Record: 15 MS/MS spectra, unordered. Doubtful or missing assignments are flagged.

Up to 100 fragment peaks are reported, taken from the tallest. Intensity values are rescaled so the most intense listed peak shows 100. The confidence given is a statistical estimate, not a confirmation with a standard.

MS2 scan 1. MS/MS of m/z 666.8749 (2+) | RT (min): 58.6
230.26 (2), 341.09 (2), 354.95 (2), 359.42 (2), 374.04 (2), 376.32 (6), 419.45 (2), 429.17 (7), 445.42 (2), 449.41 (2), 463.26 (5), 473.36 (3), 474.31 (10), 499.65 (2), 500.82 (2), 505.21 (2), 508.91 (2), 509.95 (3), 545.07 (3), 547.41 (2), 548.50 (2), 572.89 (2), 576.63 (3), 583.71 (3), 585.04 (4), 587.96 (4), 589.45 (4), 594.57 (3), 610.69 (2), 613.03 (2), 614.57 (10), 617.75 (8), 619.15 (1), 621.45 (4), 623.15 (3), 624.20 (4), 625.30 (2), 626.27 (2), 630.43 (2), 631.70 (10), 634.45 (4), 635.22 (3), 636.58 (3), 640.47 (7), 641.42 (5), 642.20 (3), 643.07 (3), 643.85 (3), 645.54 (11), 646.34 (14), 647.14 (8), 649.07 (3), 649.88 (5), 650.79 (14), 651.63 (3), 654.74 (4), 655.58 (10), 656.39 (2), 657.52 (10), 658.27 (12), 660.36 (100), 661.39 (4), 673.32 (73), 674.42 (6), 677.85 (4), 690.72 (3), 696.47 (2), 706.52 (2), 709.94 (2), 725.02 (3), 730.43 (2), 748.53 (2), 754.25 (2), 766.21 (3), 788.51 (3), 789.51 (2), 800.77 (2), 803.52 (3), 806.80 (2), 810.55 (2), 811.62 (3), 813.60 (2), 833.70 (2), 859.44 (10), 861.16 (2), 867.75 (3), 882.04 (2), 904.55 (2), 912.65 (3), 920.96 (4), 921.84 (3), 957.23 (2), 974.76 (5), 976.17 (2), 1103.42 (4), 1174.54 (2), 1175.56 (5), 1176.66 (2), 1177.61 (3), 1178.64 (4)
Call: [TMT6plex]-EDADPLSK[TMT6plex] (0.95)
Molecular formula: C52[13C]8H99N11[15N]2O20
Calculated mass: 1331.7338 Da
Share of listed intensity explained: 42%
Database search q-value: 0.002
From protein: Tripartite motif-containing protein 16 (Trim16, Q99PP9)
Protein positions: 36-43
Fragment matches: 660.36 is b4, 673.32 is y4, 859.44 is y6, 655.58 is y4-H2O, 474.31 is b2, 674.42 is y4 M+1, 376.32 is y1, 463.26 is y2, 661.39 is b4 M+1, 788.51 is y5, 576.63 is y3, 445.42 is y2-H2O

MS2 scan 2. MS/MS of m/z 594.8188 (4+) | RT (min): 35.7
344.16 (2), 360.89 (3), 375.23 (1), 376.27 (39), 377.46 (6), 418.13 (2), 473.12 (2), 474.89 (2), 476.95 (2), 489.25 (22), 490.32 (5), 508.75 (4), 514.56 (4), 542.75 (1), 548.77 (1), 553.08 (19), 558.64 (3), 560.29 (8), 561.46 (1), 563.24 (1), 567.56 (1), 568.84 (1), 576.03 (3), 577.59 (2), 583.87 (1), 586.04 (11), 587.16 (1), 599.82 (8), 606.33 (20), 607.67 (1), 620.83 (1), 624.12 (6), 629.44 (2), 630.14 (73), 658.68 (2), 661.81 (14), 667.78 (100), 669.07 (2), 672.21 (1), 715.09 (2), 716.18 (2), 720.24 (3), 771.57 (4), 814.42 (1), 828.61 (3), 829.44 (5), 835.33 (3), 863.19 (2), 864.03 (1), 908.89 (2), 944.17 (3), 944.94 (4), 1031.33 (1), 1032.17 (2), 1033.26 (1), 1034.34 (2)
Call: no peptide assigned

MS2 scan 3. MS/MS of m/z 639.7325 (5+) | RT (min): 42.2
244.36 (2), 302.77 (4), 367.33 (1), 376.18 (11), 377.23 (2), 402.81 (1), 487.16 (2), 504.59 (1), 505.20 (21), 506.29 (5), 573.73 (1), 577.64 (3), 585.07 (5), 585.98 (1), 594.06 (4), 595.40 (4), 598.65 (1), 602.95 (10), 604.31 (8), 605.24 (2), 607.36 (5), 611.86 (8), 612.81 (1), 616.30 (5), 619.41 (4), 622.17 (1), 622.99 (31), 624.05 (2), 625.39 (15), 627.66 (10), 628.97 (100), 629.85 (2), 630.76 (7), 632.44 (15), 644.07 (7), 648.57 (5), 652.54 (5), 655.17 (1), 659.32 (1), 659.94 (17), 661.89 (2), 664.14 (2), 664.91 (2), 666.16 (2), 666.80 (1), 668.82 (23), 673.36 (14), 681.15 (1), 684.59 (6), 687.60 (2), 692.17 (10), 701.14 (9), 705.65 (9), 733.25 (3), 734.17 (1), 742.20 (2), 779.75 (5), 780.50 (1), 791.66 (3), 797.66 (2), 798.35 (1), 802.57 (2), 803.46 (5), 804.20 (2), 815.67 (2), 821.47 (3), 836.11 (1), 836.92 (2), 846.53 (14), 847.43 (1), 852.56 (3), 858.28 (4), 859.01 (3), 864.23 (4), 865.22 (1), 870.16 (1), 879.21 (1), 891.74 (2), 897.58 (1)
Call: unassigned

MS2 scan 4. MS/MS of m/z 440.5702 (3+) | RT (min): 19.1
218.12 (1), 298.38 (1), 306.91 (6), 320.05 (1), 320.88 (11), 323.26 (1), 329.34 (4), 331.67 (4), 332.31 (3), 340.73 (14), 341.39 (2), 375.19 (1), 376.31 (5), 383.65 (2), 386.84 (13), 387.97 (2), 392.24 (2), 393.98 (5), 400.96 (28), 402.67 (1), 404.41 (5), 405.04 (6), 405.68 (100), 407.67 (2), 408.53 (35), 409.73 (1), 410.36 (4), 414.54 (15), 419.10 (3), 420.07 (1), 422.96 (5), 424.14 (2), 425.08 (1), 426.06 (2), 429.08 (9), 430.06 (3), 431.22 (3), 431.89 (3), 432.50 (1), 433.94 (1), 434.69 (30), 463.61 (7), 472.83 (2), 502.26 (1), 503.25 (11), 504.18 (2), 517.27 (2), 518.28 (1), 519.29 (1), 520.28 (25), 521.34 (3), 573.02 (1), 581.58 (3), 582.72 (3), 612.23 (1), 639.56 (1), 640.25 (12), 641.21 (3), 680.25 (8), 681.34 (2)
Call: [TMT6plex]-AMAHC[Carbamidomethyl]GSK[TMT6plex] (0.80) / none of these (0.20)
Fragment matches: 434.69 is parent-H2O(3+), 400.96 is b5(2+), 520.28 is y3, 340.73 is y4(2+) or y7(3+), 640.25 is b4, 320.88 is b4(2+), 503.25 is b3, 429.08 is b6(2+), 680.25 is y4, 376.31 is y1, 641.21 is b4 M+1, 521.34 is y3 M+1, 504.18 is b3 M+1, 681.34 is y4 M+1

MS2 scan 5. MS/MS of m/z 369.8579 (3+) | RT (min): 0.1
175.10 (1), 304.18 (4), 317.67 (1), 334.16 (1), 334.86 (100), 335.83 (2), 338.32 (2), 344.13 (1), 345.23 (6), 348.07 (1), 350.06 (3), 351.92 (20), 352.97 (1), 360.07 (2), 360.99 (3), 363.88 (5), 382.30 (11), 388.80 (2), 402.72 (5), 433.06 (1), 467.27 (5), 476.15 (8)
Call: [TMT6plex]-DSSREER (0.75) / none of these (0.25)
Fragment matches: 382.30 is y6(2+), 345.23 is b1, 467.27 is b6(2+), 402.72 is b5(2+), 304.18 is y2, 338.32 is b4(2+)

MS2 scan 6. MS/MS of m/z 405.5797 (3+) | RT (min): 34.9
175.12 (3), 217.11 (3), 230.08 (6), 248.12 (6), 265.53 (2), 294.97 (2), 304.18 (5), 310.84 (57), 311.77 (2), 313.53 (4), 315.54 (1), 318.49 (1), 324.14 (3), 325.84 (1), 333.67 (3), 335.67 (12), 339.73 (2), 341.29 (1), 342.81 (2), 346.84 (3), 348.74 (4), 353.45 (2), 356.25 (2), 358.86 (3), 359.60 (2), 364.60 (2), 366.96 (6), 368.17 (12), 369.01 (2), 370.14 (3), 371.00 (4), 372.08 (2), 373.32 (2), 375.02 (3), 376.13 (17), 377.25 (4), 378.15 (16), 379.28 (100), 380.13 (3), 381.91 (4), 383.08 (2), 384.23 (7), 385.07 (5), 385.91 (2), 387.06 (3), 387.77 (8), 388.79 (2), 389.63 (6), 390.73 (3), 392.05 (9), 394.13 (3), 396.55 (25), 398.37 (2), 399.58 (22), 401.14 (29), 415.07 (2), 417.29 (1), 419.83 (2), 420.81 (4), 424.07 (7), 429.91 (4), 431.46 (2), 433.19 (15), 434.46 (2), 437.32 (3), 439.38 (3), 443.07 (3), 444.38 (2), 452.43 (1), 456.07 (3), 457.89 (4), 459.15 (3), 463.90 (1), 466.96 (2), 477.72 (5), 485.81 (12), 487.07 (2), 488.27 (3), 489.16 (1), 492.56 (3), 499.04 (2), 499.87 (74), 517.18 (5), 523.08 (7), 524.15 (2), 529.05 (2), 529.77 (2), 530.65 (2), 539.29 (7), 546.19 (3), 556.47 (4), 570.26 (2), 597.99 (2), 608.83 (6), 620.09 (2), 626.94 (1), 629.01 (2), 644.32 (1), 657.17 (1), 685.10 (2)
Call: not identified

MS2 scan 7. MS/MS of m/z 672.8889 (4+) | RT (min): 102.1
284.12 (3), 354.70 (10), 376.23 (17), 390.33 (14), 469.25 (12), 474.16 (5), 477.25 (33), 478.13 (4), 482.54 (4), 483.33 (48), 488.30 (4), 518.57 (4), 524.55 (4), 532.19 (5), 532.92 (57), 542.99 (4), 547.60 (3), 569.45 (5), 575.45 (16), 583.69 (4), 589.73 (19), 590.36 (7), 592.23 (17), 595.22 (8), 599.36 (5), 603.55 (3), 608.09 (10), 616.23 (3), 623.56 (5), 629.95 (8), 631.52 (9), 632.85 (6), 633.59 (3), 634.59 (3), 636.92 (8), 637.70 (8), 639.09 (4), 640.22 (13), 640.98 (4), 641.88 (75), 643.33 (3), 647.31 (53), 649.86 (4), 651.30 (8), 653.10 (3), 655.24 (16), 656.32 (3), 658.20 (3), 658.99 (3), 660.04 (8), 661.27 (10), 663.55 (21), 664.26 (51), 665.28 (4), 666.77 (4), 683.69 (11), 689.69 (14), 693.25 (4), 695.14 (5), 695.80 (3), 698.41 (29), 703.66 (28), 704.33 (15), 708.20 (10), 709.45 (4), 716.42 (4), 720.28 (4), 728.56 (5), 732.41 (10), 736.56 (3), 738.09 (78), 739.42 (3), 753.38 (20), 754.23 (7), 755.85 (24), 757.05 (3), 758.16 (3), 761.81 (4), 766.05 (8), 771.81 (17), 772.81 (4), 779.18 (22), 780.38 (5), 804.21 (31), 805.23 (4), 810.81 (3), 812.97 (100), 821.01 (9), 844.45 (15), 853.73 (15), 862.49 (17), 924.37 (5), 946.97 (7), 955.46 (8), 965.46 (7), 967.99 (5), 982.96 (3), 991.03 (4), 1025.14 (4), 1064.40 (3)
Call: none found

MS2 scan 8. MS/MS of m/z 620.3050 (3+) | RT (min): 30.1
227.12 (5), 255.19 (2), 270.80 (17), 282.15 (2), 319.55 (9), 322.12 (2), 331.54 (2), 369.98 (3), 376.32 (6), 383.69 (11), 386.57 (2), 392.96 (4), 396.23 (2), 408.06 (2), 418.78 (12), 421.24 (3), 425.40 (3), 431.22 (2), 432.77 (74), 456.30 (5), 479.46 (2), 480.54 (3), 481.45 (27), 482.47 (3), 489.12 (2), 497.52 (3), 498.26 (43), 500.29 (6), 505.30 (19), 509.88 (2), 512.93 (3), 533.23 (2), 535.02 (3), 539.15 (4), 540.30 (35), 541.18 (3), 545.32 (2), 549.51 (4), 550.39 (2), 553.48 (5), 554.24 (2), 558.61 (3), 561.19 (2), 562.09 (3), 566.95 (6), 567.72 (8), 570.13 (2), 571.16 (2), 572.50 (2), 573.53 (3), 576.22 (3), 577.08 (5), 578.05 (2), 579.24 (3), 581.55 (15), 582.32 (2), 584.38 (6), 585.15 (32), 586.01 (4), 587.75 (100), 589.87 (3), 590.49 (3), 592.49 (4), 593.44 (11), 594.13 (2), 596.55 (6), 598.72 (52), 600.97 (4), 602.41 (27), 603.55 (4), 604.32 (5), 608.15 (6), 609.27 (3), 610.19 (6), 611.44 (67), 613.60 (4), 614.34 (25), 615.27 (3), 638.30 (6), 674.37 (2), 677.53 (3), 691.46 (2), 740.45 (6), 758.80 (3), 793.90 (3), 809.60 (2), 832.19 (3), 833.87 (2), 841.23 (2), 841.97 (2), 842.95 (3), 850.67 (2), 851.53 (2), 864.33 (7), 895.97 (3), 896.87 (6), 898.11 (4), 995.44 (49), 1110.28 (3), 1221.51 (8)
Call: [TMT6plex]-RAT[Phospho]PEPGPESGQAPR (0.70) / none of these (0.30)
Fragment matches: 587.75 is parent-H3PO4(3+), 432.77 is b5(2+), 611.44 is y12(2+), 995.44 is y10, 498.26 is y10(2+), 540.30 is b3-H3PO4, 602.41 is y12-H2O(2+), 481.45 is b6(2+), 270.80 is b3-H3PO4(2+), 383.69 is b5-H3PO4(2+), 319.55 is b3(2+) or b4-H3PO4(2+), 1221.51 is y12, 864.33 is b5, 638.30 is b3, 541.18 is b3-H3PO4 M+1, 793.90 is b14-H3PO4(2+), 421.24 is y8(2+), 841.23 is y8

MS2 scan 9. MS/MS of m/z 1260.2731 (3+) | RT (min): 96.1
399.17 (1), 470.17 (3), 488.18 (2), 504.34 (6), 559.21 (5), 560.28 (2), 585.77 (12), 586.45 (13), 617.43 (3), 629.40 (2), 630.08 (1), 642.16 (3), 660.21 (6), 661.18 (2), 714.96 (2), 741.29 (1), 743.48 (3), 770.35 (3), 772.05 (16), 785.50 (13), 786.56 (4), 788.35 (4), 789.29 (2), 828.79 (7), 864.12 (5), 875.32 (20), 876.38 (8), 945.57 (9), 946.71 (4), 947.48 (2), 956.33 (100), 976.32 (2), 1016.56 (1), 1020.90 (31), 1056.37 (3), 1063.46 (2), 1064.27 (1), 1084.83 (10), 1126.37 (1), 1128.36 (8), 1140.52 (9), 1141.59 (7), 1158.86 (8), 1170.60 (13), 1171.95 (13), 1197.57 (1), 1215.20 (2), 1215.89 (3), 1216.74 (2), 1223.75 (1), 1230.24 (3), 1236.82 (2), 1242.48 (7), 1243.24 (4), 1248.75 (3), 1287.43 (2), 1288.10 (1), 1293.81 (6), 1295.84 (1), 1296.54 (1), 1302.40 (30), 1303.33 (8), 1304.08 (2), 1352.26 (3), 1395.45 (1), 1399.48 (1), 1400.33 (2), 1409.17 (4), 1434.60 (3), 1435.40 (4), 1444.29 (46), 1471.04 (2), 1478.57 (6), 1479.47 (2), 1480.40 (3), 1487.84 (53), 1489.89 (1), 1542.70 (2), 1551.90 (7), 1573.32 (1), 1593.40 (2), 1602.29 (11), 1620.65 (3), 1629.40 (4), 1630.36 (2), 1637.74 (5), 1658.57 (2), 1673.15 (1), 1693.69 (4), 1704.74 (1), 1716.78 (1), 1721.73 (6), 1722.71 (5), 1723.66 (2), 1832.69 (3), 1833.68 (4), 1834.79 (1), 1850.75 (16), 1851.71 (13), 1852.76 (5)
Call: unassigned

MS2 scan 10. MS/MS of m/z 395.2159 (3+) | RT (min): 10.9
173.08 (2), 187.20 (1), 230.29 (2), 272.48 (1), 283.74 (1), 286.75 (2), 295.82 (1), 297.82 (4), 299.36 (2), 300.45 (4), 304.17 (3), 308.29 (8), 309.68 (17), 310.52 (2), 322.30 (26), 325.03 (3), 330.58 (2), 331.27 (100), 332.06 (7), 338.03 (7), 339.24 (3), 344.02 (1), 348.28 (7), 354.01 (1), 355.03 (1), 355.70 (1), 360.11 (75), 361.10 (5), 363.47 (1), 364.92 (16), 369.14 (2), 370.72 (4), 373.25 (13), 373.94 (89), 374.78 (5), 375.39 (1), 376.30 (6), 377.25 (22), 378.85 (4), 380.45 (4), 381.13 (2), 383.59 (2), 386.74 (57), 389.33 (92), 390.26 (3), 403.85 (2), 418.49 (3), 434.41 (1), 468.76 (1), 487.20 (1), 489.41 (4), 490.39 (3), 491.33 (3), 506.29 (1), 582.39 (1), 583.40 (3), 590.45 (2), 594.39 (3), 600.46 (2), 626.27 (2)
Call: none found

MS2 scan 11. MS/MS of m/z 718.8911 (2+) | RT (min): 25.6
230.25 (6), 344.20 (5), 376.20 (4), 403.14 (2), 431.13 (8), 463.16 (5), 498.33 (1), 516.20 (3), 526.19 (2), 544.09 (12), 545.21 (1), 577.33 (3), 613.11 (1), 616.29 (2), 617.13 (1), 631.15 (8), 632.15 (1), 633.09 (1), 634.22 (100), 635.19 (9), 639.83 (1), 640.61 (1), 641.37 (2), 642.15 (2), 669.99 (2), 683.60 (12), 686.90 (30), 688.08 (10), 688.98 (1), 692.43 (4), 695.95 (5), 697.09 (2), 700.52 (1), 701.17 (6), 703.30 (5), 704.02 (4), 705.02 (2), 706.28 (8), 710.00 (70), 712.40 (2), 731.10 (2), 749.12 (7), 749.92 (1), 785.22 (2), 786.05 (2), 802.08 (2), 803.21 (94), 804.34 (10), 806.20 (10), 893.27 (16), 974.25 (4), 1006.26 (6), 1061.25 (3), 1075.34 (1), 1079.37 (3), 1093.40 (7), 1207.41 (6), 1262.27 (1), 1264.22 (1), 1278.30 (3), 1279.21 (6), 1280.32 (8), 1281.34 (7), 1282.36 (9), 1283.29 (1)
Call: unknown

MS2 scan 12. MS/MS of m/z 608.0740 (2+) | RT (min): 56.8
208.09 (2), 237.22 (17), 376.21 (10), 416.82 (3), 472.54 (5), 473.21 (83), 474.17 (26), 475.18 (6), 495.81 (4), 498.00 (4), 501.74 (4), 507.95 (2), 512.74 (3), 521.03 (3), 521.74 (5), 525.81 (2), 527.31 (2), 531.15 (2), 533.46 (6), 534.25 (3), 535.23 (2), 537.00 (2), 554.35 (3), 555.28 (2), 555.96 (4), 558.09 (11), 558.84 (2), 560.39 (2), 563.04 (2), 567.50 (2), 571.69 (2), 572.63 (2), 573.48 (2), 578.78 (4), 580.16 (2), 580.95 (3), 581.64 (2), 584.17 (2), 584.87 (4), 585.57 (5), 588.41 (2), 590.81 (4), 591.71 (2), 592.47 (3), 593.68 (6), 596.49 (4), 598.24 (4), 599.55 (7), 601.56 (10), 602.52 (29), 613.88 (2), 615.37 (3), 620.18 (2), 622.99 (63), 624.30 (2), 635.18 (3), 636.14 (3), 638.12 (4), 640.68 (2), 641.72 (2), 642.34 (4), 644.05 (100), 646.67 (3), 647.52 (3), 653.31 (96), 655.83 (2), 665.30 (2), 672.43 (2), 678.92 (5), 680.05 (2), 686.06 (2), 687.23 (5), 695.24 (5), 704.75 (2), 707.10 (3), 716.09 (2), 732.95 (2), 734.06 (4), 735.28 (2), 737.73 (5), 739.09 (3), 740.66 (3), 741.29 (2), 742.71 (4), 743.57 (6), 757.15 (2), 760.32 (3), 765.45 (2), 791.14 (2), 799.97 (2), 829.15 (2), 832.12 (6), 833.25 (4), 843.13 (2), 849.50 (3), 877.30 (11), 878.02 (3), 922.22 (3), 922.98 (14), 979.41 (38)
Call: unidentified

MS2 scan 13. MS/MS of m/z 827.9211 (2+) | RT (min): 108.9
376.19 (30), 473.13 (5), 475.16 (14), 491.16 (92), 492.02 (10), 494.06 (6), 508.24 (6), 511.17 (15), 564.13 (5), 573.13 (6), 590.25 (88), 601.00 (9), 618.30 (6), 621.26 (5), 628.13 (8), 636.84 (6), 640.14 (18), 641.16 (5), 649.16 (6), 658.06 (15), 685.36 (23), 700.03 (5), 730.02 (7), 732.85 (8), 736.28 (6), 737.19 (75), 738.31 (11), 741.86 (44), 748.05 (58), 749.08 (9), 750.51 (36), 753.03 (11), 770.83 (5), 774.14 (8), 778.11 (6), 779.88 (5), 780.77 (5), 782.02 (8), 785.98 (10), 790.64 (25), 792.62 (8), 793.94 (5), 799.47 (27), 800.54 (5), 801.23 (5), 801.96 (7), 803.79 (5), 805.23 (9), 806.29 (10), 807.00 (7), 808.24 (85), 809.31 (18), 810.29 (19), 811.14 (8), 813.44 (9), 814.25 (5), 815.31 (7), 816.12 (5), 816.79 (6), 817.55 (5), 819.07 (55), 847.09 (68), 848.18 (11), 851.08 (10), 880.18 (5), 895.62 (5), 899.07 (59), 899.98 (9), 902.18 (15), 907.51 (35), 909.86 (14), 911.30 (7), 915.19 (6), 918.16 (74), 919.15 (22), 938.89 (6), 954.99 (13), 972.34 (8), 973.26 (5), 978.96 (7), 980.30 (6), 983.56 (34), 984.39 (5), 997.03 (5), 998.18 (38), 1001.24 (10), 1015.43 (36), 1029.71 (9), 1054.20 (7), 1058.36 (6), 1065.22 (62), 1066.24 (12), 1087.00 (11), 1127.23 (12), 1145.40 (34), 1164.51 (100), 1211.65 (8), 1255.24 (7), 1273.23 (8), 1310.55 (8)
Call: unknown

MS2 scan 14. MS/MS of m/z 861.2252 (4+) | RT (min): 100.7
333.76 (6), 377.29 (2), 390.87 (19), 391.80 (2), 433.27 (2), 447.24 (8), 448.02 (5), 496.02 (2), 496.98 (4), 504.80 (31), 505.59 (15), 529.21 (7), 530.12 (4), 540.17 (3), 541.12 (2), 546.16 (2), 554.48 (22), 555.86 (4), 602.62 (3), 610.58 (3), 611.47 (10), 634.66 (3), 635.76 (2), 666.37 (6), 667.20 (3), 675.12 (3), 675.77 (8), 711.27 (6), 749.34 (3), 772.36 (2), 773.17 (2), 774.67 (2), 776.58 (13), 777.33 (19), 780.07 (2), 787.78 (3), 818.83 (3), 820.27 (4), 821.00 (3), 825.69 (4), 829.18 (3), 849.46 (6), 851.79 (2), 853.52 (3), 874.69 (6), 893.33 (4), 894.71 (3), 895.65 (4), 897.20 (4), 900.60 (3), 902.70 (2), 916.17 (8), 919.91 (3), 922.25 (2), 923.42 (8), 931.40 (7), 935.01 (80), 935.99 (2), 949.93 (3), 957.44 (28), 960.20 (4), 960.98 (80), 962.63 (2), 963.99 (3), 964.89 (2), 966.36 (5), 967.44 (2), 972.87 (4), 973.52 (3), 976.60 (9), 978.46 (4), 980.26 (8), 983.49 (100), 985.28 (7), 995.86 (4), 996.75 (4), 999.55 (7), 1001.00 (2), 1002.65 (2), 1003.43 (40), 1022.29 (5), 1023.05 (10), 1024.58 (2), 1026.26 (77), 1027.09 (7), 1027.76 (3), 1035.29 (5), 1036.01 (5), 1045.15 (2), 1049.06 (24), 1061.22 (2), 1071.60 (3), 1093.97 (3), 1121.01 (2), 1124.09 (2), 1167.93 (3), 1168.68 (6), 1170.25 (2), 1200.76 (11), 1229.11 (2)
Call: none found

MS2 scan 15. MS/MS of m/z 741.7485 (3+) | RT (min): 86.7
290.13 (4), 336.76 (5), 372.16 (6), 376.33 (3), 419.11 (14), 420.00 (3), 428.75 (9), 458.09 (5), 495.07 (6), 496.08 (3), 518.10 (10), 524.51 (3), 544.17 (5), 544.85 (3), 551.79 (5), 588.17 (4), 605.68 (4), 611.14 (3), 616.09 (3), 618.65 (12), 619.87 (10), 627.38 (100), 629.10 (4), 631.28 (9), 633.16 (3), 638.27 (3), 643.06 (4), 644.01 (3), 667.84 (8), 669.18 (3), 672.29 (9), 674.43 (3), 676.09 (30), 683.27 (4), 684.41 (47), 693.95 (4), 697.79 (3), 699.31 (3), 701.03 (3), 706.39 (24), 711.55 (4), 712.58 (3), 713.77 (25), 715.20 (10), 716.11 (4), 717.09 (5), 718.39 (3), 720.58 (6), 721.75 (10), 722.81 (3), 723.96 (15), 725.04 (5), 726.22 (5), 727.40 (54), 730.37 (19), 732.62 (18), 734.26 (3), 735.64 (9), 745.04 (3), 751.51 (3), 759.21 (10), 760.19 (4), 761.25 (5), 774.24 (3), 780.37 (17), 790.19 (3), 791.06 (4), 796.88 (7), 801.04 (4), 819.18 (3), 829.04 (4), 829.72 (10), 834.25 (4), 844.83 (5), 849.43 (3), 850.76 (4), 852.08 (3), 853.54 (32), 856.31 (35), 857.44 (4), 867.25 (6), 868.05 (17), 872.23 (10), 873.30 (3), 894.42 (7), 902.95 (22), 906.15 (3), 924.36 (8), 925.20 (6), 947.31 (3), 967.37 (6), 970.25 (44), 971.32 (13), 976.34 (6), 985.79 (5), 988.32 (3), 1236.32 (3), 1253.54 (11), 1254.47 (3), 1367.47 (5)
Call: unknown

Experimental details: The sample originates from Mus musculus. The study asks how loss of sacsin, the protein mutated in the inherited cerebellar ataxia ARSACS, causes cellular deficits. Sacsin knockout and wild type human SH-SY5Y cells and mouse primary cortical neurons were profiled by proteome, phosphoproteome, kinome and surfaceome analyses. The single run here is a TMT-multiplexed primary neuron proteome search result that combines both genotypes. The digest was prepared with trypsin. The peptide ions were fragmented by CID. Fragment m/z values are accurate only to about 0.5.